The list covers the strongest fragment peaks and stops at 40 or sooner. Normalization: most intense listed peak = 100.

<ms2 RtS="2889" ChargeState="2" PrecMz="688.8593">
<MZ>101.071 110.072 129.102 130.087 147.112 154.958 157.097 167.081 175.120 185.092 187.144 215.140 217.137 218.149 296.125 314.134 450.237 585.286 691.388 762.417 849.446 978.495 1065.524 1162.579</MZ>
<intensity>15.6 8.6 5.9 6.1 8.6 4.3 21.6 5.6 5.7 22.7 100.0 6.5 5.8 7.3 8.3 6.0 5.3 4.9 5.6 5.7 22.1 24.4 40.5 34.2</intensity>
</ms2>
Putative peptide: TIPSESALQTMAK
Estimated confidence: 0.99
Modified residues: none; Calculated mass: 1375.7017 Da; Precursor error: +1.7 ppm; Explained intensity: 94%; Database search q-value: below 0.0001; Measured neutral mass: 1375.704 Da; Residues the ladder does not order: T1-I2, L8-Q9, T10-M11
Peak annotations:
| m/z | ion |
|---|---|
| 147.112 | y1 |
| 218.149 | y2 |
| 450.237 | y4 |
| 691.388 | y6 |
| 762.417 | y7 |
| 849.446 | y8 |
| 978.495 | y9 |
| 1065.524 | y10 |
| 1162.579 | y11 |
| 215.140 | b2 |
| 129.102 | y1-H2O |
| 130.087 | y1-NH3 |
| 187.144 | a2 |
| 157.097 | int. PS-CO |
| 167.081 | int. PS-H2O |
| 185.092 | int. PS |
| 296.125 | int. PSE-H2O |
| 314.134 | int. PSE |
| 585.286 | int. PSESAL |
| 101.071 | Imm-Q |

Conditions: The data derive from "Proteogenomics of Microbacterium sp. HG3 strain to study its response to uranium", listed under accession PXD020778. Species: Microbacterium sp. Sample conditions: strain: HG3. Protease for the digest: trypsin. Measured on Q Exactive HF.